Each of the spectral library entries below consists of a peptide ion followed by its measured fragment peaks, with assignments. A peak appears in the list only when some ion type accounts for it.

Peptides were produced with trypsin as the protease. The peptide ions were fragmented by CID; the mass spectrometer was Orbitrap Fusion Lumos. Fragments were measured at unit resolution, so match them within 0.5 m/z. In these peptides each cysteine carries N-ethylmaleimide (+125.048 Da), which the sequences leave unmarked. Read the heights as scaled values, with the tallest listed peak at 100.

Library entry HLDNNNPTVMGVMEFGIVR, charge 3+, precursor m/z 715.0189
```text
274.11   12 y2
387.07   35 y3
387.96   10 y3 isotope
426.04   9 y4-18 or y7^2
444.23   64 y4
494.10   68 b9-18^2
503.12   9 b9^2
504.25   9 y9^2
568.45   12 b10^2
591.19   50 y5
597.11   30 b11^2
646.74   100 b12^2
703.28   24 b13-18^2 or y6-17
720.20   58 y6
767.66   12 b14-18^2
776.60   39 b14^2
832.66   10 y15^2
849.99   32 b15^2
851.19   88 y7
878.66   58 b16^2
888.41   8 b8-18
926.37   14 b17-18^2
935.17   50 b17^2
950.24   15 y8
951.17   10 y8 isotope
984.75   34 b18^2
1005.43   19 b9
1007.27   53 y9
1136.15   8 b10
1138.34   19 y10
1139.16   9 y10 isotope
1292.43   8 b12
```
Posterior probability: 0.99